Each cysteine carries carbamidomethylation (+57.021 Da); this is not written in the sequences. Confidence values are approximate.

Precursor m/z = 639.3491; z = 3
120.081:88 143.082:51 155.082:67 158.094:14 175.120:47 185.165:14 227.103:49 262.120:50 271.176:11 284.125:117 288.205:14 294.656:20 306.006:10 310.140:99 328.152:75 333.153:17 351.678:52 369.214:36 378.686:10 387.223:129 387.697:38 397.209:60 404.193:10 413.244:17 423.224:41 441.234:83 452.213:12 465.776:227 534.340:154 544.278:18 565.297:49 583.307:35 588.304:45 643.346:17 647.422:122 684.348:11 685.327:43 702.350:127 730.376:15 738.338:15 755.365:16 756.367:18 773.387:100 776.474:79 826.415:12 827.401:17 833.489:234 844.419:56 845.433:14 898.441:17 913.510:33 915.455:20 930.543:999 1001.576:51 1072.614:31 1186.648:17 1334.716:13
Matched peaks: y1+ +R (175.12); y2+ +L (288.21); y4+ +FV (534.34); y5+ +I (647.42); y6+ +E (776.47); y7+ +G (833.49); y8+ +P (930.54); y8++ (465.78); y9+ +A (1001.58); y10+ +A (1072.61); y11+ +N (1186.65); b2+ +AA (143.08); b6+ (583.31); b7+ +F (730.38); b8+ +N (844.42); b9+ +A (915.46); y1-NH3+ (158.09); y2-NH3+ (271.18); y8-NH3+ (913.51); b5-H2O+ (452.21); b6-H2O+ (565.30); b8-H2O+ (826.42); b8-NH3+ (827.40); b9-NH3+ (898.44); internal PG (155.08); internal PE (227.10); internal FN (262.12); internal PGE (284.13); internal PET-H2O (310.14); internal PET (328.15); internal FNA (333.15); internal PGEI (397.21); internal FNAA (404.19); internal PETI (441.23); internal PGEIF (544.28); internal PETIF (588.30); internal PGEIFV (643.35); internal PETIFN (702.35); imm F (120.08)
Peptide: AAPETIFNAAPGEIFVLR [high, 99%]
Mods: none
Chemical formula: C89H138N22O25
Precursor mass error: +2.7 ppm
Cleavages seen: 12 of 17
Protein match: Carbonic anhydrase (BAB1_1837, Q2YLK1)
Residues the ladder does not order: P3-I6, F15-V16

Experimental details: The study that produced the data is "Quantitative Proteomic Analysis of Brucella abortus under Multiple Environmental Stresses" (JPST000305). Sample from Brucella abortus. Recorded for this sample: strain: 104-M; material: cells. Protease for the digest: trypsin. Spectrometer: Q Exactive.